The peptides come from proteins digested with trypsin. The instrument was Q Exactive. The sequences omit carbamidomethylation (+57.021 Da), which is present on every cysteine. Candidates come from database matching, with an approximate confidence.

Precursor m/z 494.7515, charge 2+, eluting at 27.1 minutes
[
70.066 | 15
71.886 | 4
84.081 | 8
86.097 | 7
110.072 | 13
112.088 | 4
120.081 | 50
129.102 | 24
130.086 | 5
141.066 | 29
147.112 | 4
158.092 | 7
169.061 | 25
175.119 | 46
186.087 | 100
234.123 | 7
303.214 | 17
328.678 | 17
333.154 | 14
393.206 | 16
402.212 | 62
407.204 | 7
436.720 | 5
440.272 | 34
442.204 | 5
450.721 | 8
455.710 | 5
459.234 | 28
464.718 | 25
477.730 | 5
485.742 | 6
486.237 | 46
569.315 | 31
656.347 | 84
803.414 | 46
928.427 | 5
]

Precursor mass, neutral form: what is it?
987.488 Da, calculated as (m/z − 1.00728) × 2.

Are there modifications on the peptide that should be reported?
No, there is none to report.

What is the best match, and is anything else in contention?
ANFSEHKR
Est. probability: 0.99
Close rivals: none found

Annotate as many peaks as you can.
84.08 (immonium K-NH3); 110.07 (immonium H); 112.09 (immonium R-NH3); 120.08 (immonium F); 158.09 (a2); 169.06 (b2-NH3); 175.12 (y1); 186.09 (b2); 303.21 (y2); 328.68 (y5++); 333.15 (b3); 393.21 (y6-H2O++); 402.21 (y6++); 440.27 (y3); 450.72 (y7-NH3++); 459.23 (y7++); 485.74 (p-H2O++); 486.24 (p-NH3++); 569.32 (y4); 656.35 (y5); 803.41 (y6)

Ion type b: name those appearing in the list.
b2 and b3.

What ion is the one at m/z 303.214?
m/z 303.214 = y2; the last 2 residues (KR), charge 1+.

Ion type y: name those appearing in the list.
y1, y2, y3, y4, y5, y6 and y7.

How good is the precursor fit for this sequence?
Calculation gives m/z 494.7516, hence an error of -0.2 ppm.